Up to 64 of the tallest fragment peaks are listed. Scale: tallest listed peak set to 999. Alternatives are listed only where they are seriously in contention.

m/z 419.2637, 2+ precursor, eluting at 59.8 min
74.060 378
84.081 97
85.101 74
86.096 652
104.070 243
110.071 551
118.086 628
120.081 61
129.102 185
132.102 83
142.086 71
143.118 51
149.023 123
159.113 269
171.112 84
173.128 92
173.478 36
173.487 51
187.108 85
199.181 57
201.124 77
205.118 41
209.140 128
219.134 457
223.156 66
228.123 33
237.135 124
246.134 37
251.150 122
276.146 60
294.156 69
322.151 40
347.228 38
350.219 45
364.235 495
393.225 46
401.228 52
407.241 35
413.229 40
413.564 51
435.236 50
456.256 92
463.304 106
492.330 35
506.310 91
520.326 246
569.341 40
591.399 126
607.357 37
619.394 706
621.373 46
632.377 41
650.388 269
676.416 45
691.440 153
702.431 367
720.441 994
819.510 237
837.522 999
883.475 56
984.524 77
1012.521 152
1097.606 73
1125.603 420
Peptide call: LLHVGVTV
How sure: near certain
PTMs: none; Formula: C39H68N10O10; Monoisotopic mass: 836.5120 Da; Mass error: +1.0 ppm; Explained intensity: 66%; Bond coverage: 5 of 7; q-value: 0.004; Protein's organism: Homo sapiens; Observed mass: 836.513 Da
Fragment ions:
74.060 378 immonium T
84.081 97 n/a
85.101 74 n/a
86.096 652 immonium L/I
104.070 243 n/a
110.071 551 immonium H
118.086 628 y1
120.081 61 n/a
129.102 185 n/a
132.102 83 n/a
142.086 71 n/a
143.118 51 n/a
149.023 123 n/a
159.113 269 n/a
171.112 84 n/a
173.128 92 n/a
173.478 36 n/a
173.487 51 n/a
187.108 85 n/a
199.181 57 a2
201.124 77 y2-H2O
205.118 41 n/a
209.140 128 int HV-CO
219.134 457 y2
223.156 66 int LH-CO
228.123 33 n/a
237.135 124 int HV
246.134 37 n/a
251.150 122 int LH
276.146 60 n/a
294.156 69 int HVG
322.151 40 n/a
347.228 38 n/a
350.219 45 int LHV
364.235 495 b3
393.225 46 int HVGV
401.228 52 n/a
407.241 35 int LHVG
413.229 40 n/a
413.564 51 n/a
435.236 50 n/a
456.256 92 n/a
463.304 106 b4
492.330 35 a5
506.310 91 n/a
520.326 246 b5
569.341 40 n/a
591.399 126 a6
607.357 37 n/a
619.394 706 b6
621.373 46 n/a
632.377 41 n/a
650.388 269 n/a
676.416 45 n/a
691.440 153 n/a
702.431 367 b7-H2O
720.441 994 b7
819.510 237 n/a
837.522 999 prec
883.475 56 n/a
984.524 77 n/a
1012.521 152 n/a
1097.606 73 n/a
1125.603 420 n/a

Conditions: Taxonomy: Homo sapiens. Conditions of this sample: run type: fraction series; strain: SK-N-MC expressing HLA-A*02:01; material: cells; health: Ewing sarcoma; treatment: untreated; extract: HLA class I peptides (bb7.2 immunoprecipitation); fraction: 2. Which protease was used? None; the peptides were measured undigested. Tandem mass spectra were obtained on Orbitrap Fusion.